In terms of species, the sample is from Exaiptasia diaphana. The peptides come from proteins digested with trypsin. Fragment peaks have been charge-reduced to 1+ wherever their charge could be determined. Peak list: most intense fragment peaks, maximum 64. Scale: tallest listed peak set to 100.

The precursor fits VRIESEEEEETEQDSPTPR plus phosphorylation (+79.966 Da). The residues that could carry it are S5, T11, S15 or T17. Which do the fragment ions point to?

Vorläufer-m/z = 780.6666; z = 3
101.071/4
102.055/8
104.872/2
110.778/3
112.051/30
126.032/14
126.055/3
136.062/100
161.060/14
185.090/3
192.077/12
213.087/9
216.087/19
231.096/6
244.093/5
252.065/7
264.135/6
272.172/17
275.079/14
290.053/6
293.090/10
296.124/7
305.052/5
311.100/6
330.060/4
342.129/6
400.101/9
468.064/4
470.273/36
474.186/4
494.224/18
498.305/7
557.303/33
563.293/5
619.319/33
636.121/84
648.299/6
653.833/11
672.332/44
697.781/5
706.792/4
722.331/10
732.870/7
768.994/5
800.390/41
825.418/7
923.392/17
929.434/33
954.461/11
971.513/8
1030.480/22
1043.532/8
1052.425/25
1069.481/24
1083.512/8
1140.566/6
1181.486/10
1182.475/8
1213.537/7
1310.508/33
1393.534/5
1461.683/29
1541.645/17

Result: site S5, VRIES(+79.97)EEEEETEQDSPTPR. Agreement with y9 at 1030.480, b8 at 1052.425 and b10 at 1310.508 is found for S5 but not for T11. Putting the modification on S5 matches y5 at 557.303, y6 at 672.332 and y7 at 800.390; putting it on S15 does not. Evidence: y4 at 470.273, y6 at 672.332 and y7 at 800.390. Fits S5. Does not fit T17.

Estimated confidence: 99%
Fragment matches:
672.33  y6
800.39  y7
470.27  y4
557.30  y5
1310.51  b10
929.43  y8
1052.43  b8
1030.48  y9
272.17  y2
923.39  b7
954.46  b8-H3PO4
102.06  imm E
498.31  b4
825.42  b7-H3PO4
474.19  int. TEQD
101.07  imm Q